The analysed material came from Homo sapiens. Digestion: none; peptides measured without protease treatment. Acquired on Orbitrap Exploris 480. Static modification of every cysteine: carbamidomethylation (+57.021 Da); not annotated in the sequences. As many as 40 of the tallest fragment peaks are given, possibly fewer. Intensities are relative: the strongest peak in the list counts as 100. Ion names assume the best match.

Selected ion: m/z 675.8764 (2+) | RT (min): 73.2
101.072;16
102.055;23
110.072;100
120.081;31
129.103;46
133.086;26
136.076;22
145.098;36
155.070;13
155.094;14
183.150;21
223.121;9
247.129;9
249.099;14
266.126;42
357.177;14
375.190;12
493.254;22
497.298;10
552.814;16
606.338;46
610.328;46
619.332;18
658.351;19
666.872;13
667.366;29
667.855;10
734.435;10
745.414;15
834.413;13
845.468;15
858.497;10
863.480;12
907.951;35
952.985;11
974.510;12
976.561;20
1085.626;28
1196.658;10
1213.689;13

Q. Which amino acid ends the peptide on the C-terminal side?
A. Leucine or isoleucine, i.e. L/I.

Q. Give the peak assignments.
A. immonium Q at 101.07, immonium E at 102.06, immonium H at 110.07, y_2 at 247.13, b_2-NH3 at 249.10, b_2 at 266.13, y_3-H2O at 357.18, y_3 at 375.19, b_4 at 493.25, b_9++ at 552.81, b_5 at 606.34, b_10++ at 610.33, p-H2O++ at 666.87, p-NH3++ at 667.37, b_6 at 734.44, y_6 at 745.41, b_7-H2O at 845.47, y_7 at 858.50, b_7 at 863.48, b_8 at 976.56, y_9 at 1085.63, y_10-NH3 at 1196.66, y_10 at 1213.69

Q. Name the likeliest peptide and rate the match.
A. HQNLLKELQDL [confident]

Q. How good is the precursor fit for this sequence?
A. The error is +5.9 ppm, given a calculated m/z of 675.8724.

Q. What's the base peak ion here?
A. At m/z 110.072 the ion is immonium H, which denotes the immonium ion of histidine.

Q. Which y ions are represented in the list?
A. y2, y3, y6, y7, y9 and y10.